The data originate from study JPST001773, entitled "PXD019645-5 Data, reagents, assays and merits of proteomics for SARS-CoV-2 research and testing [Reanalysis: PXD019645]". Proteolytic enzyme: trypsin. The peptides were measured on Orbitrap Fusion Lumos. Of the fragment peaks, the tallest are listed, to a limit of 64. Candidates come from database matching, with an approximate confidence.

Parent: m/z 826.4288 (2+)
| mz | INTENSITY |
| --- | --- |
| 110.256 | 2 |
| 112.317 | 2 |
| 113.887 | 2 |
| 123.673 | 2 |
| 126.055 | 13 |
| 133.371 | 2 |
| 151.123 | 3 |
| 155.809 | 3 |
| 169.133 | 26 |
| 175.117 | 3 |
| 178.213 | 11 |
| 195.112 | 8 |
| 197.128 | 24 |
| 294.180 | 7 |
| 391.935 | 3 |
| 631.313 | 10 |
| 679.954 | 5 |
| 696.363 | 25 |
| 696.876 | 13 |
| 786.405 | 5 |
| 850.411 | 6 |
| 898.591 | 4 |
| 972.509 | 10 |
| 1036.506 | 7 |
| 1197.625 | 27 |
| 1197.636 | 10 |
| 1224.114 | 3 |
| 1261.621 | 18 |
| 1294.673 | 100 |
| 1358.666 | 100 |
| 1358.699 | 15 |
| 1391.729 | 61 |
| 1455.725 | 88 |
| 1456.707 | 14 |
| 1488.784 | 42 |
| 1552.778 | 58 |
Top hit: VPPPPQSVSM[Oxidation]AEQLR (0.99)
Modified residues: oxidation on M10
Formula: C71H118N20O23S
Calculated monoisotopic mass: 1650.8399 Da
Precursor mass error: +1.9 ppm
Explained intensity: 82%
Bond coverage: 7 of 14
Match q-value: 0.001
Order taken from the database: P5-V8, S9-M10, A11-L14
Fragment annotation: a2 at 169.13 | y1 at 175.12 | int(PP) at 195.11 | b2 at 197.13 | b3 at 294.18 | y11++ at 631.31 | y7-CH4SO at 786.41 | y7 at 850.41 | y9-CH4SO at 972.51 | b10 at 1036.51 | y11-CH4SO at 1197.63 | y11 at 1261.62 | y12-CH4SO at 1294.67 | y12 at 1358.67 | y13-CH4SO at 1391.73 | y13 at 1455.73 | y14-CH4SO at 1488.78 | y14 at 1552.78